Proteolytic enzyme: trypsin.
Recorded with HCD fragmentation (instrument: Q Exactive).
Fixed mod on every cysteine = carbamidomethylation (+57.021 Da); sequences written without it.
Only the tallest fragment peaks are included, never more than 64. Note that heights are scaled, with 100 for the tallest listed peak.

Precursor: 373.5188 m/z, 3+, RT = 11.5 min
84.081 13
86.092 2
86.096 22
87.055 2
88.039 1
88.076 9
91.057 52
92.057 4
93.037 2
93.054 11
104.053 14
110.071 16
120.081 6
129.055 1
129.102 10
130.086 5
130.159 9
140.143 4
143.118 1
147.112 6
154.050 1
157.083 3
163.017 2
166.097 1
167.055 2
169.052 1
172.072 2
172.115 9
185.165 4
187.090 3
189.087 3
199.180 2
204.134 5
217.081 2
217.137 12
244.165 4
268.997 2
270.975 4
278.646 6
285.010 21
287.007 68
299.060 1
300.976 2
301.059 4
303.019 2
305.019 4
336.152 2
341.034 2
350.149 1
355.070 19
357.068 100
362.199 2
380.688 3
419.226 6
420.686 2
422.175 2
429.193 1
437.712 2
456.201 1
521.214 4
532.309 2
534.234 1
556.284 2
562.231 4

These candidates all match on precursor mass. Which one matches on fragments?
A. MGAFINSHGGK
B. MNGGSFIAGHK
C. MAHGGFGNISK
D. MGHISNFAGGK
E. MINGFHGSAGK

E
b and y ions matched: 2 for A, 1 for B, 1 for C, 2 for D and 8 for E.

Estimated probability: 99%
Ion assignments: 86.096: immonium L/I; 110.071: immonium H; 104.053: immonium M; 84.081: immonium K-NH3; 217.137: a2; 129.102: y1-H2O; 278.646: y6²⁺; 419.226: y5; 120.081: immonium F; 147.112: y1; 130.086: y1-NH3; 204.134: y2; 380.688: y8²⁺; 437.712: y9²⁺; 556.284: y6; 87.055: immonium N; 362.199: y4; 456.201: NGFH internal